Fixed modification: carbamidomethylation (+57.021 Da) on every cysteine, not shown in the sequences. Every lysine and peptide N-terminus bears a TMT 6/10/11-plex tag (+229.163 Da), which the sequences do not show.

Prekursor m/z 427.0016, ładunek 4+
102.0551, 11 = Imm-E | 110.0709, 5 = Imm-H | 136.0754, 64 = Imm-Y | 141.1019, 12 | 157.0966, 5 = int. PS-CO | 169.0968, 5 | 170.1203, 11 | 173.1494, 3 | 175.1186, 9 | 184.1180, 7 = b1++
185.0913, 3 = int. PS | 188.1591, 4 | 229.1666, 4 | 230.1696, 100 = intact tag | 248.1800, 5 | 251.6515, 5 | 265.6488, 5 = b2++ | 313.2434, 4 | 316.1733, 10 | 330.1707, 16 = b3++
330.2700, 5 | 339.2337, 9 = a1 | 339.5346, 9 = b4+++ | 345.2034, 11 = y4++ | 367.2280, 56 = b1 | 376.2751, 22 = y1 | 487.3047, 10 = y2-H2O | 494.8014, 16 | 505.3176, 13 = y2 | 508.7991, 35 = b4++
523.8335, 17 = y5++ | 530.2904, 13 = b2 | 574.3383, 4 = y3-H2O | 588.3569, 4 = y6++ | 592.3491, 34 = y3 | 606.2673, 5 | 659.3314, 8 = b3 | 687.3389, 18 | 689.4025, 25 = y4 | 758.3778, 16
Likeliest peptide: HYEKPSEK
Chance of being right: 99%
Also possible: nothing close
Formula: C69[13C]12H128N15[15N]3O21; Explained intensity: 79%; Bonds covered: 7 of 7; Residues the ladder does not order: none

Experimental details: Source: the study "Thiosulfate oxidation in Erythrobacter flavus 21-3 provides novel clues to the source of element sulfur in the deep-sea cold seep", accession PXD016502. The biological material was derived from Qipengyuania flava. Cells lysed in 8 M urea with sonication, reduced, alkylated and digested with trypsin; TMT labelled; high-pH reversed-phase fractionation into 18 fractions; nanoLC-MS/MS on a Q Exactive Plus with an EASY-nLC 1000. Protease: trypsin. Recorded with HCD fragmentation (instrument: Q Exactive Plus).